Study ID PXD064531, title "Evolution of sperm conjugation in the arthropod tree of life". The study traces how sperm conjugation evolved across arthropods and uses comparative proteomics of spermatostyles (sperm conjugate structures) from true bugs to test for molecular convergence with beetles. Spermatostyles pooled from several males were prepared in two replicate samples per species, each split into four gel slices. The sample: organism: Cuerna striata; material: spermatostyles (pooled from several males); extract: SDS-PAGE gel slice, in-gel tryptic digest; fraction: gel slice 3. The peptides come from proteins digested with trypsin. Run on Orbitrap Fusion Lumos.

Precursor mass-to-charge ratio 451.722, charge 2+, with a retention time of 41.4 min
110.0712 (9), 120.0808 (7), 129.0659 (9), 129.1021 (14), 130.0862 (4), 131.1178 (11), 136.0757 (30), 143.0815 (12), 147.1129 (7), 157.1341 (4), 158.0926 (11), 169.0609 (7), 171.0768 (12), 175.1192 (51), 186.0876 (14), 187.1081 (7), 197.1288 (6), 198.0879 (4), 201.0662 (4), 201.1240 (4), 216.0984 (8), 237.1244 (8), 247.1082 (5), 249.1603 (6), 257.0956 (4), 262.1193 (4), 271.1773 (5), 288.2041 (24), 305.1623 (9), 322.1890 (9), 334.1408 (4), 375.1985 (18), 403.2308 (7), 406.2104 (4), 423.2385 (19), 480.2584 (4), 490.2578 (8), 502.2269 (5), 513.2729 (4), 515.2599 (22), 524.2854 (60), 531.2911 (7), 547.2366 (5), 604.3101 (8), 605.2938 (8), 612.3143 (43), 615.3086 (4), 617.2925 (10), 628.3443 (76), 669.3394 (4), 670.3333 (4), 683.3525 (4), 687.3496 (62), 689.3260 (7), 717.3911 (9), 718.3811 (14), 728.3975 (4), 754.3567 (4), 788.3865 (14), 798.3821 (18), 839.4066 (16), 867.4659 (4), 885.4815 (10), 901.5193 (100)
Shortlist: {"NTYTTFR": 0.99}
Modifications: none; Formula: C40H59N11O13; Matched intensity: 33%; Cleavages seen: 6 of 6; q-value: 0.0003; From protein: Lipocalin/cytosolic fatty-acid binding domain-containing protein (g.17506, A0A1B6FG54); Location: 90-96; Observed mass: 901.429 Da; Order taken from the database: none
Marked peaks: {"120.0808": "Imm-F", "136.0757": "Imm-Y", "158.0926": "y1-NH3", "175.1192": "y1", "198.0879": "b2-H2O", "216.0984": "b2", "305.1623": "y2-NH3", "322.1890": "y2", "406.2104": "y3-NH3", "423.2385": "y3", "524.2854": "y4", "669.3394": "y5-H2O", "687.3496": "y5", "788.3865": "y6"}